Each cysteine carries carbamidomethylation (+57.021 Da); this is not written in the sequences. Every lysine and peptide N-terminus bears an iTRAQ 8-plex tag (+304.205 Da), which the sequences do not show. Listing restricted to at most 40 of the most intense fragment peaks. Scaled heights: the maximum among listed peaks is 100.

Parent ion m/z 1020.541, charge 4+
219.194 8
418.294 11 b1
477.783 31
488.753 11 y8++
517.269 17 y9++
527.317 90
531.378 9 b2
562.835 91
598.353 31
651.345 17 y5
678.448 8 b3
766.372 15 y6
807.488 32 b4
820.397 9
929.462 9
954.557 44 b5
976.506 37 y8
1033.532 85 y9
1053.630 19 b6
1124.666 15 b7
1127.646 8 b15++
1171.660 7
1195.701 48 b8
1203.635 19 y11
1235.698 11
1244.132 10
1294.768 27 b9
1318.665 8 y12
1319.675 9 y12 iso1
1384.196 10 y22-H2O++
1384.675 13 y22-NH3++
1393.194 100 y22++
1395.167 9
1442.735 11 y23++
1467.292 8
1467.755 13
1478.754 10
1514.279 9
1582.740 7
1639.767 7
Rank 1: ILFEFVAAVPSDKDLSQYEDGIGPLDFESLR
Posterior probability: 0.99
Next best: none
PTMs: only the fixed ones
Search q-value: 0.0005

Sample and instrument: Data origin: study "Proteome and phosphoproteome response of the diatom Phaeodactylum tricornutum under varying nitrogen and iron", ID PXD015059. Biological source: Phaeodactylum tricornutum. Recorded for this sample: material: cells. Digestion of the proteins employed trypsin. Tandem mass spectra were obtained on LTQ Orbitrap Velos.